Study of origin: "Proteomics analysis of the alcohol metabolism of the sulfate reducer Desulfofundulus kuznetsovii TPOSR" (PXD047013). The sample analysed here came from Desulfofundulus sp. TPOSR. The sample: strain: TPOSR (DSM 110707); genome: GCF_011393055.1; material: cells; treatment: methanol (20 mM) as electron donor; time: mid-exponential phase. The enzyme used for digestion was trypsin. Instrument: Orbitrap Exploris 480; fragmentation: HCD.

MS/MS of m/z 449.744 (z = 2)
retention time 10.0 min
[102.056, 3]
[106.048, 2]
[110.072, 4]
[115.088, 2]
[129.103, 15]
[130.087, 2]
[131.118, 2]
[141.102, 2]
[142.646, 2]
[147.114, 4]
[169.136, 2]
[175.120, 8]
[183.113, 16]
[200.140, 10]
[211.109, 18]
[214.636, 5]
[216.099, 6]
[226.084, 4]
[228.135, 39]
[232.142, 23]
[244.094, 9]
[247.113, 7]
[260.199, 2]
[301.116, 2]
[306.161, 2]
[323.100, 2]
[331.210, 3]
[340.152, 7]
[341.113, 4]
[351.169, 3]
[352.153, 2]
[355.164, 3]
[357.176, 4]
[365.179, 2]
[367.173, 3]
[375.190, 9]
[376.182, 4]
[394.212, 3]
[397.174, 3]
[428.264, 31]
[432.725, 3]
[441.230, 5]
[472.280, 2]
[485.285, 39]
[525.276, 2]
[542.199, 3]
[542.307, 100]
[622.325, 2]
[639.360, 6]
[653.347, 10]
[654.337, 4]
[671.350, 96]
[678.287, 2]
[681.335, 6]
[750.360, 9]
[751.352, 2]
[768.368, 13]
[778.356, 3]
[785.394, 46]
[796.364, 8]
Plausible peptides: {"LNEGGPVGR": "99%"}
Mods: none
Matched intensity: 75%
Backbone bonds with an ion: 8 of 8
Neutral mass: 897.473 Da
Termini: one end was not made by the enzyme
Order taken from the database: none
Identified fragments:
m/z 102.056: immonium E
m/z 175.120: y(1)
m/z 200.140: a(2)
m/z 211.109: b(2)-NH3
m/z 214.636: y(4)++
m/z 216.099: int NE-CO
m/z 226.084: int NE-H2O
m/z 228.135: b(2)
m/z 232.142: y(2)
m/z 244.094: int NE
m/z 301.116: int NEG
m/z 331.210: y(3)
m/z 340.152: b(3)-NH3
m/z 357.176: b(3)
m/z 397.174: b(4)-NH3
m/z 428.264: y(4)
m/z 441.230: precursor-NH3++
m/z 485.285: y(5)
m/z 525.276: y(6)-NH3
m/z 542.307: y(6)
m/z 671.350: y(7)
m/z 768.368: y(8)-NH3
m/z 785.394: y(8)